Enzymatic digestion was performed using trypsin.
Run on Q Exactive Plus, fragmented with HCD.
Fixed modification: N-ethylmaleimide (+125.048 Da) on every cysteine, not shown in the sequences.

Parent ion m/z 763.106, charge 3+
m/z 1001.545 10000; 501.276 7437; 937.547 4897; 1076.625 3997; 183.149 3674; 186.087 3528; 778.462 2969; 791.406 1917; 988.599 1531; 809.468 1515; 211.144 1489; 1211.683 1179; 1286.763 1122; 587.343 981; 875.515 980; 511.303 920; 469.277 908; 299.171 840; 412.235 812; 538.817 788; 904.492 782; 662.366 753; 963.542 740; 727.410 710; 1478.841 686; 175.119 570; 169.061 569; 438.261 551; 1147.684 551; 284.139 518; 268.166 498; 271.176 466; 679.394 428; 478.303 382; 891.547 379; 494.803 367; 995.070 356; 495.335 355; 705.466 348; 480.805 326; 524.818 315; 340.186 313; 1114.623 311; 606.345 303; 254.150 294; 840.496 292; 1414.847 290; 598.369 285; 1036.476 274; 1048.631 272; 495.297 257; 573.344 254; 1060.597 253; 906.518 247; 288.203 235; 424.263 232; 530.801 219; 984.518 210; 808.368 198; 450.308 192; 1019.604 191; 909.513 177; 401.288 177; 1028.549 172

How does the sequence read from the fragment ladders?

Neutral mass 2286.296 Da (precursor m/z 763.106, 3+).

The y ladder begins at 19.018 (water plus a proton) and is read from the C-terminus:
y1 175.119: +156.101 = R
y2 288.203: +113.084 = L/I
y3 401.288: +113.085 = L/I
y5 662.366: +261.078 = a gap that could be M(+15.99) + N
y6 791.406: +129.040 = E
y7 904.492: +113.086 = L/I
y8 1001.545: +97.053 = P
y9 1114.623: +113.078 = L/I
y10 1211.683: +97.060 = P
y? 1478.841: +267.158 = unidentified residues
The gap from the last y ion to the whole peptide (MH+) is 808.46, which corresponds to unidentified residues

From a start of one proton (1.007), the b ions read from the N-terminal end:
b2 186.087: +185.080 = a gap that could be A + N, or G + Q
b3 299.171: +113.084 = L/I
b? 809.468: +510.297 = unidentified residues
b? 906.518: +97.050 = P
b? 963.542: +57.024 = G
b? 1076.625: +113.083 = L/I
b? 1286.763: +210.138 = a gap that could be L/I + P

What the steps support is <185.080>L<510.297>PGLPLPLE<261.078>LLR; they leave the rest open. Any L could be I.

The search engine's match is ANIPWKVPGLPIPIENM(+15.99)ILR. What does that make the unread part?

AN accounts for the 185.080 gap (calc. 185.080).
PWKV accounts for the 510.297 gap (calc. 510.295).
NM(+15.99) accounts for the 261.078 gap (calc. 261.078).
Peptide mass: 2286.292 Da (calculated).

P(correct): 0.99
Peak identities: 169.061 b2-17 | 175.119 y1 | 183.149 int. IP-28 | 186.087 b2 | 211.144 int. IP | 254.150 int. VPG | 268.166 int. PGL | 271.176 a3 | 284.139 int. PW | 288.203 y2 | 299.171 b3 | 340.186 int. PIE | 401.288 y3 | 412.235 int. PWK | 469.277 y8-64^2 | 478.303 int. PGLPI | 501.276 y8^2 | 511.303 int. PWKV | 538.817 b10^2 | 587.343 b11^2 | 598.369 y5-64 | 606.345 y10^2 | 662.366 y5 | 727.410 y6-64 | 791.406 y6 | 809.468 b7 | 840.496 y7-64 | 904.492 y7 | 906.518 b8 | 937.547 y16-18^2 | 963.542 b9 | 984.518 y8-17 | 995.070 y17^2 | 1001.545 y8 | 1048.631 a10 | 1076.625 b10 | 1114.623 y9 | 1147.684 y10-64 | 1211.683 y10 | 1286.763 b12 | 1414.847 y13-64 | 1478.841 y13